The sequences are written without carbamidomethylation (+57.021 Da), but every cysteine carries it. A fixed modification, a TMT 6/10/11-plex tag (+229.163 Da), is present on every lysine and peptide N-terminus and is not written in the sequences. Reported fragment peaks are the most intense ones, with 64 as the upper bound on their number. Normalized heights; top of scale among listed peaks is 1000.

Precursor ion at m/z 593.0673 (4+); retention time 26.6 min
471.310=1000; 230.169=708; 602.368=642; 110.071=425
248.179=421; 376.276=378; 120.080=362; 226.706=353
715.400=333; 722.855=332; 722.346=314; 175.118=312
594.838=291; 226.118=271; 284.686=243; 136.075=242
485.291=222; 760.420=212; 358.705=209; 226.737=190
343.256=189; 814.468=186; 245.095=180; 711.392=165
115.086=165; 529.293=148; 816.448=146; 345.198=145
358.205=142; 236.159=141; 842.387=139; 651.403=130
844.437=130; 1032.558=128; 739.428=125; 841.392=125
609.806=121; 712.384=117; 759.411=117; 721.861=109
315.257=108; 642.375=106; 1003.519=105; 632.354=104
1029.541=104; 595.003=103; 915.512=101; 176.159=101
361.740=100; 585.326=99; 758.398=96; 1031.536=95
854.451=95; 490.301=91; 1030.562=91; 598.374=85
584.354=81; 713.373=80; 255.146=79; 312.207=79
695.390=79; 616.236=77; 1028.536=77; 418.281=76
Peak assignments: y1 +K (376.276), y3 +PE (602.368), y4 +H (739.428), y5 +D (854.451), y10 2+ (721.861), b1 +L (343.256), b2 +Q (471.310), b4 +PM(+15.99) (715.400), b5 +V (814.468), y3-H2O (584.354), b4-CH4SO (651.403), a1 (315.257), imm H (110.071), imm F (120.080), cleaved tag (230.169)
Suggested sequence: LQPM(+15.99)VLPQSEFDHPEK - 0.99
Modifications: oxidation on M4
Formula: C101[13C]8H171N23[15N]2O31S
Calculated mass: 2368.2503 Da
Precursor mass error: -4.3 ppm
Residues the ladder does not order: P3-M4, P7-F11, P14-E15

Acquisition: The sample derives from Arabidopsis thaliana. The sample: material: whole seedlings. The peptides result from digestion with trypsin. Acquired on Q Exactive with HCD.